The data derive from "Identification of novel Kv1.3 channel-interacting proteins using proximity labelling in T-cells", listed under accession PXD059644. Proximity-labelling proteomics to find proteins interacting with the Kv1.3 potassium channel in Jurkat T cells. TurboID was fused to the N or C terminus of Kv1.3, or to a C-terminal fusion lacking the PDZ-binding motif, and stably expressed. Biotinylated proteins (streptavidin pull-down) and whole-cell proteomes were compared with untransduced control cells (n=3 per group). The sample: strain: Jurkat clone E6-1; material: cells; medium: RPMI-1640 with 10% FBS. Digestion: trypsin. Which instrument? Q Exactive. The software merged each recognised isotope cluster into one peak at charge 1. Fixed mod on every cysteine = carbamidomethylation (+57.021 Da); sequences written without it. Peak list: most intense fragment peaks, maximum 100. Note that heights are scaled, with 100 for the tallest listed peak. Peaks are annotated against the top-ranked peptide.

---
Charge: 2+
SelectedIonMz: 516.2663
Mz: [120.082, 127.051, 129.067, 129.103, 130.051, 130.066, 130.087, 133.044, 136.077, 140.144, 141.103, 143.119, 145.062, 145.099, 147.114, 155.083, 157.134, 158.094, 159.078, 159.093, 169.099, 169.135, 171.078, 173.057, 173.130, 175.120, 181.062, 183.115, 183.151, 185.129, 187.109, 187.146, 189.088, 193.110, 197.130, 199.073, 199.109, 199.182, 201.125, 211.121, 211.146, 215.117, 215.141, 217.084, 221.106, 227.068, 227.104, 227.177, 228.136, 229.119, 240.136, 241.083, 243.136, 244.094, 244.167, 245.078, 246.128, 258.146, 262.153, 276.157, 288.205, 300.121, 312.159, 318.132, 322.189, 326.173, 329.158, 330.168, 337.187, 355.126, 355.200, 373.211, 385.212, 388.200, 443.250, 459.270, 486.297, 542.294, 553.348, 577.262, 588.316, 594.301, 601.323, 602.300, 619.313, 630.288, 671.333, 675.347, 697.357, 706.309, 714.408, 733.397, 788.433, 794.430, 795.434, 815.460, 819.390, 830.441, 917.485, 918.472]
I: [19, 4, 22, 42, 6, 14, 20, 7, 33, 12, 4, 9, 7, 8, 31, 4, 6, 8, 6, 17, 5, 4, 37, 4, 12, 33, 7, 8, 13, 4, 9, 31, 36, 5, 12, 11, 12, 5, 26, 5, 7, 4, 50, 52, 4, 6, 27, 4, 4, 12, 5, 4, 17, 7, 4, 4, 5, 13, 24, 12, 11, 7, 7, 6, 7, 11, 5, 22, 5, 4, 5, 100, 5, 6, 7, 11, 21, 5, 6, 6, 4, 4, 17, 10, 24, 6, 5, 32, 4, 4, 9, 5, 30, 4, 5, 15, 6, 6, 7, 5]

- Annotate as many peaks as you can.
  147.114 = y1; 276.157 = y2; 373.211 = y3; 486.297 = y4; 601.323 = y5; 714.408 = y6; 815.460 = y7; 217.084 = b2; 318.132 = b3; 129.103 = y1-18; 130.087 = y1-17; 258.146 = y2-18; 355.200 = y3-18; 199.073 = b2-18; 300.121 = b3-18; 189.088 = a2; 312.159 = int(DTL-18); 326.173 = int(DLP); 330.168 = int(DTL); 443.250 = int(TLDL)

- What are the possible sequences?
  * TDTLDLPEK - 0.99